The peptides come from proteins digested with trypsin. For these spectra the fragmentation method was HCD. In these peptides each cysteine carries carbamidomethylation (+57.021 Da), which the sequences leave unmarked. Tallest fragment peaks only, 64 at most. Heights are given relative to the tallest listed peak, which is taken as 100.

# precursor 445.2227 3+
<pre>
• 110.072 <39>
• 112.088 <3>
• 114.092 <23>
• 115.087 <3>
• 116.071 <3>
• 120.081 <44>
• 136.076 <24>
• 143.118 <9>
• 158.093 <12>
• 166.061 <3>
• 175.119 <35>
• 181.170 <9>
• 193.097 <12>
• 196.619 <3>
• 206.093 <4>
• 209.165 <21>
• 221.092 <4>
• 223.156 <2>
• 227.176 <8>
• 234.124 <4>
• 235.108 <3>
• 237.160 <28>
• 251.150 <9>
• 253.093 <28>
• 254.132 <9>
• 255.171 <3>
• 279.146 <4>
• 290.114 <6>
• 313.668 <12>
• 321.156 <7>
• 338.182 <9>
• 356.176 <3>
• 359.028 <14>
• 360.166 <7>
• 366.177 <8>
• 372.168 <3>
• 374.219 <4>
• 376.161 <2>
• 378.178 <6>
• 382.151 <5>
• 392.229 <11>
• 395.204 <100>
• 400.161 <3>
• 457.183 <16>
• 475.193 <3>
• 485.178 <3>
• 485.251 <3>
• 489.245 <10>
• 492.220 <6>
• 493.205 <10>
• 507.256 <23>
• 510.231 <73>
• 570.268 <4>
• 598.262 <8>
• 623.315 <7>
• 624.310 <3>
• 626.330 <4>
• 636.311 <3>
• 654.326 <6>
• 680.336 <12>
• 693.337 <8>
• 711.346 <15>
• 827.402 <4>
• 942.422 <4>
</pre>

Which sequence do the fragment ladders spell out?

Precursor m/z = 445.2227, charge = 3+, neutral mass = 1332.646 Da.

Start at 19.018 (water plus a proton) and follow the y series from the C-terminus:
y1 175.119: +156.101 = R
y2 338.182: +163.063 = Y
y3 395.204: +57.022 = G
y4 510.231: +115.027 = D
y5 623.315: +113.084 = L/I
y6 680.336: +57.021 = G
y7 827.402: +147.066 = F
The gap from the last y ion to the whole peptide (MH+) is 506.25, which corresponds to a stretch that the mass alone does not identify

b series, reading in from the N-terminus, initial value a proton (1.007):
b ion 255.171: +254.164 = a stretch that the mass alone does not identify
b ion 392.229: +137.058 = H
b ion 507.256: +115.027 = D
b ion 654.326: +147.070 = F
b ion 711.346: +57.020 = G

These steps get as far as <254.164>HDFGLDGYR, leaving the gaps open. Any L could be I.

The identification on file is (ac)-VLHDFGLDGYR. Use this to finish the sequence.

(ac)-VL weighs 254.163, for the gap of 254.164.
Total: 1332.646 Da calculated, 1332.646 Da from the precursor.

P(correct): 0.99
Interpreted peaks: [(175.119, "y(1)"), (338.182, "y(2)"), (395.204, "y(3)"), (510.231, "y(4)"), (623.315, "y(5)"), (680.336, "y(6)"), (827.402, "y(7)"), (255.171, "b(2)"), (392.229, "b(3)"), (196.619, "b(3)++"), (507.256, "b(4)"), (254.132, "b(4)++"), (654.326, "b(5)"), (711.346, "b(6)"), (356.176, "b(6)++"), (158.093, "y(1)-NH3"), (321.156, "y(2)-NH3"), (378.178, "y(3)-NH3"), (492.220, "y(4)-H2O"), (493.205, "y(4)-NH3"), (237.160, "b(2)-H2O"), (374.219, "b(3)-H2O"), (489.245, "b(4)-H2O"), (636.311, "b(5)-H2O"), (693.337, "b(6)-H2O"), (114.092, "a(1)"), (227.176, "a(2)"), (626.330, "a(5)"), (193.097, "internal GY-CO"), (221.092, "internal GY"), (223.156, "internal LH-CO"), (251.150, "internal LH"), (253.093, "internal HD"), (366.177, "internal LHD"), (400.161, "internal HDF"), (457.183, "internal HDFG"), (110.072, "imm H"), (112.088, "imm R-NH3"), (120.081, "imm F"), (136.076, "imm Y")]